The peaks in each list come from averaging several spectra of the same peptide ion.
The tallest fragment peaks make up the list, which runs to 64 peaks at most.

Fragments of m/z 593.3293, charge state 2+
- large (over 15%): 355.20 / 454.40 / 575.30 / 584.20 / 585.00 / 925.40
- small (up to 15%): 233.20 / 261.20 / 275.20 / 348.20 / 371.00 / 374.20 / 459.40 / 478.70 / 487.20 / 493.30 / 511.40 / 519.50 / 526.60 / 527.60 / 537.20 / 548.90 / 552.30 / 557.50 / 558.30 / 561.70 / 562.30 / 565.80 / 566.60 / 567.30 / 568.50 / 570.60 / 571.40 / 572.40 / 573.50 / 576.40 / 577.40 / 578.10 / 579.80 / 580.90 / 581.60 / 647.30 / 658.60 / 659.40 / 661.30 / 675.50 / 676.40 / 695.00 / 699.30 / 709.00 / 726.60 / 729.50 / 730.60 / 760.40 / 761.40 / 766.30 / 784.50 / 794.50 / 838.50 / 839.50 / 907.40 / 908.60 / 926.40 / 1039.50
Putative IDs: {"LFSYSTLVQK": "99%"}
Modifications: none | Elemental formula: C56H88N12O16 | Calculated monoisotopic mass: 1184.6441 Da | Protein: Uncharacterized protein C1565.05 (SPAC1565.05, Q9P3A9) | Residues: 539-548 | Residues the ladder does not order: L1-F2, S5-T6
Matched peaks: p-H2O++ at 584.20, y8 at 925.40, y8-H2O++ at 454.40, y6 at 675.50, y8 iso1 at 926.40, b2 at 261.20, y7 at 838.50, a2 at 233.20, y5-NH3 at 571.40, y3 at 374.20, y6 iso1 at 676.40, b4-H2O at 493.30, b9 at 1039.50, b3 at 348.20, b6 at 699.30, y2 at 275.20, y7 iso1 at 839.50, b7-H2O at 794.50, b4 at 511.40

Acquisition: organism=Schizosaccharomyces pombe. Fragmentation by CID. Low-resolution MS/MS; allow 0.5 m/z on fragment masses.